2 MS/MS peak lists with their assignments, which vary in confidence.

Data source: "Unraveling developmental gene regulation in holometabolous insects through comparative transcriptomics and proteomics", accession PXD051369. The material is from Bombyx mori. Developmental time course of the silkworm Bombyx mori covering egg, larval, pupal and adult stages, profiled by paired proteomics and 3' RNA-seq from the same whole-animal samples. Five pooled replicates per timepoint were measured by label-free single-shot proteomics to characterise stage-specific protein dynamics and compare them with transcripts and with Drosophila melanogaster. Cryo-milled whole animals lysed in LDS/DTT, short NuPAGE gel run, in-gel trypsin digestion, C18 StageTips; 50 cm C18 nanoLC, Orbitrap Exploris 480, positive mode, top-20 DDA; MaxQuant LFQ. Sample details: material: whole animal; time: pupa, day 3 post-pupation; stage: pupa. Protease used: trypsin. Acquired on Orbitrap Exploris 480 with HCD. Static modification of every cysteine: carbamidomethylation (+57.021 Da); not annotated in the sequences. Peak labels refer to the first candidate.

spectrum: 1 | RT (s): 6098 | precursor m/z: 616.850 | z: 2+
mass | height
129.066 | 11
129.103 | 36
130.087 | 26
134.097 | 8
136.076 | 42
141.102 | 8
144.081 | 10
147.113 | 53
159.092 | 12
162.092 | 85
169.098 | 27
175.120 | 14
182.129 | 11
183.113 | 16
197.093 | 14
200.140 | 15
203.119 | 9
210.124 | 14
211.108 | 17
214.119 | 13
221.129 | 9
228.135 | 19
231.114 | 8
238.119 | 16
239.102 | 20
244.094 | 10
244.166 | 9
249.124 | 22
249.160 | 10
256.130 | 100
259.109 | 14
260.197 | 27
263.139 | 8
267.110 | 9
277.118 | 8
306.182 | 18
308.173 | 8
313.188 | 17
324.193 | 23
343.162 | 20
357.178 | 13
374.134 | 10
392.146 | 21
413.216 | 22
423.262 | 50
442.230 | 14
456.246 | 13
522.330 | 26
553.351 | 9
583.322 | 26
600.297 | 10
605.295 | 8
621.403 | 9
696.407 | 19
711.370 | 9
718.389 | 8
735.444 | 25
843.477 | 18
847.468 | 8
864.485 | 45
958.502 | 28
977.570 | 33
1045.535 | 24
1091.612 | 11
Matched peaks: y1 147.113, y2 260.197, y3 423.262, y4 522.330, y5 621.403, y6 735.444, y7 864.485, y8 977.570, y9 1091.612, b2 256.130, b6 711.370, y1-H2O 129.103, y1-NH3 130.087, b2-H2O 238.119, b2-NH3 239.102, a2 228.135, internal-NV 214.119, internal-EN 244.094, internal-VY 263.139, internal-NVV 313.188, internal-ENV 343.162, internal-NIE 357.178, internal-ENVV 442.230, internal-IENV 456.246, immonium Y 136.076
Putative peptide: [Acetyl]-VNIENVVYLK
Confidence: favoured
Not ruled out: none in contention
Precursor neutral mass: 1231.685 Da

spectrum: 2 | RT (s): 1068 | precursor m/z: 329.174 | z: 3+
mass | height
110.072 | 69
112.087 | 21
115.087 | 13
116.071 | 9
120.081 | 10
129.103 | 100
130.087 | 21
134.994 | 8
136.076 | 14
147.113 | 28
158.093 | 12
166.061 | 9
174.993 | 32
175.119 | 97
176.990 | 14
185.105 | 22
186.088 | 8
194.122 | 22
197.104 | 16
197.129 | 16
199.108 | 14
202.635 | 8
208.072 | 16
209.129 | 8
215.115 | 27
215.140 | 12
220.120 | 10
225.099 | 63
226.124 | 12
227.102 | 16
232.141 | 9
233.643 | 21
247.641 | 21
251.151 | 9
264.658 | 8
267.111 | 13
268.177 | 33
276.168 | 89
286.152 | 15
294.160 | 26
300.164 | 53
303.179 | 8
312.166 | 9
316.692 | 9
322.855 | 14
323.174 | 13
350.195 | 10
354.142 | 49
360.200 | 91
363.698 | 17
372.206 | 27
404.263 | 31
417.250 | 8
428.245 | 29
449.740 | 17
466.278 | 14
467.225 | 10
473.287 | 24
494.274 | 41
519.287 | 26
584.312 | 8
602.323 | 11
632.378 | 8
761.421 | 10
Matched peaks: y1 175.119, y2 276.168, y3 404.263, y3^2 202.635, y4 519.287, y5 632.378, y5^2 316.692, y6 761.421, y7^2 449.740, y7^3 300.164, b2 225.099, b3 354.142, b4 467.225, y1-NH3 158.093, y3-NH3^2 194.122, y6-H2O^2 372.206, a2 197.104, p-H2O^3 323.174, immonium H 110.072, immonium R-NH3 112.087
Putative peptide: SHELDKTR
Confidence: secure
Not ruled out: none in contention
Modifications: none
Share of listed intensity explained: 43%
Precursor neutral mass: 984.500 Da
Residues the ladder does not order: none